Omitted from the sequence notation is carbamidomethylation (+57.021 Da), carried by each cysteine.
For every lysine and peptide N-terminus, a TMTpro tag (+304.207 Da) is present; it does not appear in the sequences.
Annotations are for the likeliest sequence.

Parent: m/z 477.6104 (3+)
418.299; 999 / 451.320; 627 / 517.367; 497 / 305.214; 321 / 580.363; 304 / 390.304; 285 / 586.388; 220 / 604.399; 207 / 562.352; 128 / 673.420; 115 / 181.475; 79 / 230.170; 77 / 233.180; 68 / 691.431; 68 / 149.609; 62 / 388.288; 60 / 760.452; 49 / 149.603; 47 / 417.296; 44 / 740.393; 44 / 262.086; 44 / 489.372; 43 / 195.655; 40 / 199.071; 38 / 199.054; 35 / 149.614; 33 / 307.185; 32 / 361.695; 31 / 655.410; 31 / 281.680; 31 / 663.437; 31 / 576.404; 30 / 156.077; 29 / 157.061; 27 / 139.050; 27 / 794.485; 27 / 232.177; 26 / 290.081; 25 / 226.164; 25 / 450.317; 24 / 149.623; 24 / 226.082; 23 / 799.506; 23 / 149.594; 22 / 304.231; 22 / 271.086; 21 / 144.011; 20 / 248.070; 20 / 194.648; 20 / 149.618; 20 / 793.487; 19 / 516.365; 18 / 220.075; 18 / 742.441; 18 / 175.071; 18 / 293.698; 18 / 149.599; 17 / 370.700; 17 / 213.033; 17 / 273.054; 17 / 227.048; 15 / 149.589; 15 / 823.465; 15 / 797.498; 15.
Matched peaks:
157.061  int(SS-H2O)
175.071  int(SS)
220.075  int(SC-CO)
226.164  y1^2+
248.070  int(SC)
262.086  int(CE-CO)
281.680  y2-H2O^2+
290.081  int(CE)
305.214  cleaved tag
361.695  y3-H2O^2+
370.700  y3^2+
390.304  a1
418.299  b1
451.320  y1
489.372  a2
517.367  b2
562.352  y2-H2O
576.404  a3
580.363  y2
586.388  b3-H2O
604.399  b3
663.437  a4
673.420  b4-H2O
691.431  b4
740.393  y3
Peptide candidates:
#1 IVSSCEK (confidence 99%)
Mods: only the fixed ones | Molecular formula: C49[13C]14H109N11[15N]4O19S | Intensity explained: 78% | Cleavages seen: 6 of 6 | Protein match: Dipeptidyl peptidase 9 (Dpp9, Q8BVG4) | Residues: 329-335 | Species: Mus musculus

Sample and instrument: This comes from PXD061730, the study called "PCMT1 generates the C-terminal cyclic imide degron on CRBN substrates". Species listed for the study: Homo sapiens and Mus musculus. Sample details: run type: fraction series; material: hippocampus; tmt channels: wild type and Crbn knockout mice (4 each); fraction: 10. The protein sample was treated with trypsin for digestion. Peptides were fragmented with HCD and the spectra were recorded on Orbitrap Eclipse.